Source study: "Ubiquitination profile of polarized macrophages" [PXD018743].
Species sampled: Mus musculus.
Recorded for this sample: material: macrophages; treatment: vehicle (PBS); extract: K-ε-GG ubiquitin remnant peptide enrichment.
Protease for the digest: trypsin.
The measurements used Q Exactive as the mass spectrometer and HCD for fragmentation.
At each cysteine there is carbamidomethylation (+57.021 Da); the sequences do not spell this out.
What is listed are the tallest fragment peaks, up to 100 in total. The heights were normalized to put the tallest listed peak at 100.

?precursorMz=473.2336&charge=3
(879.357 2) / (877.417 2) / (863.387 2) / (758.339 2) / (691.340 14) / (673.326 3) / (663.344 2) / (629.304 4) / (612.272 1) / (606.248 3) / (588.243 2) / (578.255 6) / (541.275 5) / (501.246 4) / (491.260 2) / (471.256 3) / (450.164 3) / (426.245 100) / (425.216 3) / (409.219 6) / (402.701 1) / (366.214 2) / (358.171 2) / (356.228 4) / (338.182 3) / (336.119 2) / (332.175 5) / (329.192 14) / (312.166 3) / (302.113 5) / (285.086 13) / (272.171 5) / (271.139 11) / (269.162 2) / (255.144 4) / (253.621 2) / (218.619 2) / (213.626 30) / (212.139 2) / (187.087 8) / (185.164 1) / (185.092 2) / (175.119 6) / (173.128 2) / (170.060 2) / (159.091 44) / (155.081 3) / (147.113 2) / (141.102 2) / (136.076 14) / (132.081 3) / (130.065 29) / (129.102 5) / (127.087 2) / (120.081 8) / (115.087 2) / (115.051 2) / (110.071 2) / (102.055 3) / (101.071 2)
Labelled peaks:
- int(PG-CO), 127.087
- imm(Y), 136.076
- int(PG), 155.081
- imm(W), 159.091
- y1, 175.119
- y4²⁺, 213.626
- y2-NH3, 255.144
- y5²⁺, 271.139
- y2, 272.171
- int(WD), 302.113
- y3-NH3, 312.166
- y3, 329.192
- int(DGY), 336.119
- b2, 356.228
- int(K[GG]D), 358.171
- y4-NH3, 409.219
- y4, 426.245
- b3, 471.256
- y5, 541.275
- int(K[GG]DGY), 578.255
- a5, 663.344
- b5-H2O, 673.326
- b5, 691.340
- b6, 877.417
Best match: IK[GG]DGYWDPGPR (0.99)
Modified residues: a diglycine remnant of ubiquitin on K2
Molecular formula: C64H92N18O19
Monoisotopic mass: 1416.6786 Da
Precursor error: +0.3 ppm
Intensity explained: 68%
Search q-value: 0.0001
From protein: Phospholipid-transporting ATPase ABCA1 (Abca1, P41233)
Organism: Mus musculus
Measured neutral mass: 1416.679 Da
Stretches of unproven order: I1-K2, G4-Y5